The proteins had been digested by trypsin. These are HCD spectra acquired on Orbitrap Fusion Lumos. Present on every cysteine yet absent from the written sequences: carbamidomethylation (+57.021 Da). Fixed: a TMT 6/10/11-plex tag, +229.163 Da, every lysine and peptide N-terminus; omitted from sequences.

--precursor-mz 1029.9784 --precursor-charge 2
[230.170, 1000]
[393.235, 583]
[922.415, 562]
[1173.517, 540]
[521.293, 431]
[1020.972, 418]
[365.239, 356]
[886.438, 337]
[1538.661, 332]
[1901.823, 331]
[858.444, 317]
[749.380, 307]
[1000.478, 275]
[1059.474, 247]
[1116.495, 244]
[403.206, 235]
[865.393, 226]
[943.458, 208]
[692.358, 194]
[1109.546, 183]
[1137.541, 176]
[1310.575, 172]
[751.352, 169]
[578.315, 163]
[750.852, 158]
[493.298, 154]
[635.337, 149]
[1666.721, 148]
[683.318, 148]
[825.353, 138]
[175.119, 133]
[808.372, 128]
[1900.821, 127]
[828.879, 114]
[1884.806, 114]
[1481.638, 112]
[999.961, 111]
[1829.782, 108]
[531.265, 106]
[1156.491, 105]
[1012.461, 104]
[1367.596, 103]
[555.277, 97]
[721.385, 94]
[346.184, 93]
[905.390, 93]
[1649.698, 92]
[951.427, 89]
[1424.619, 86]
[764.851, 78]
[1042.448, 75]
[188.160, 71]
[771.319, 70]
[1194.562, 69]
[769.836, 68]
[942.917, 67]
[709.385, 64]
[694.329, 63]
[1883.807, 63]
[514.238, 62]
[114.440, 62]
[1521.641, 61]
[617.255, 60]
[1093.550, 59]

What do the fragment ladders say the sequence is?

The precursor, m/z 1029.9784 with charge state 2+, has neutral mass 2057.942 Da.

y series, C-terminal end first, starting from the mass of water plus a proton (19.018):
y1 175.119: +156.101 = R
y ion 346.184: +171.065 = perhaps G + N (order unknown)
y ion 403.206: +57.022 = G
y ion 531.265: +128.059 = Q
y ion 694.329: +163.064 = Y
y ion 751.352: +57.023 = G
y ion 808.372: +57.020 = G
y ion 865.393: +57.021 = G
y ion 922.415: +57.022 = G
y ion 1059.474: +137.059 = H
y ion 1116.495: +57.021 = G
y ion 1173.517: +57.022 = G
y ion 1310.575: +137.058 = H
y ion 1367.596: +57.021 = G
y ion 1424.619: +57.023 = G
y ion 1481.638: +57.019 = G
y ion 1538.661: +57.023 = G
y ion 1666.721: +128.060 = Q
Intact peptide (MH+) less the final y ion: 392.23 = Y with the terminal +229.16

b series, N-terminal residue first, counted from a proton (1.007):
b1 393.235: +392.228 = Y with the terminal +229.16
b2 521.293: +128.058 = Q
b3 578.315: +57.022 = G
b4 635.337: +57.022 = G
b5 692.358: +57.021 = G
b6 749.380: +57.022 = G
b7 886.438: +137.058 = H
b8 943.458: +57.020 = G
b9 1000.478: +57.020 = G
b10 1137.541: +137.063 = H
b11 1194.562: +57.021 = G

Together the steps give YQGGGGHGGHGGGGYQG<171.065>R, with each open stretch written as its mass.

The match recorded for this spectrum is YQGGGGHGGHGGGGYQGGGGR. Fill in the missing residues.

171.065: GGG, 171.064 by calculation
Peptide mass: 2057.937 Da (calculated).

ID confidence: confident, 99%
Assigned peaks: 175.12 y1, 230.17 intact tag, 346.18 y4, 365.24 a1, 393.24 b1, 403.21 y5, 493.30 a2, 514.24 y6-NH3, 521.29 b2, 531.27 y6, 578.32 b3, 635.34 b4, 683.32 b14++, 692.36 b5, 694.33 y7, 721.39 a6, 749.38 b6, 751.35 y8, 764.85 b15++, 769.84 y19++, 808.37 y9, 825.35 y20-NH3++, 828.88 b16++, 858.44 a7, 865.39 y10, 886.44 b7, 905.39 y11-NH3, 922.42 y11, 942.92 b20++, 943.46 b8, 1000.48 b9, 1020.97 parent-H2O++, 1042.45 y12-NH3, 1059.47 y12, 1109.55 a10, 1116.50 y13, 1137.54 b10, 1156.49 y14-NH3, 1173.52 y14, 1194.56 b11, 1310.58 y15, 1367.60 y16, 1424.62 y17, 1481.64 y18, 1521.64 y19-NH3, 1538.66 y19, 1649.70 y20-NH3, 1666.72 y20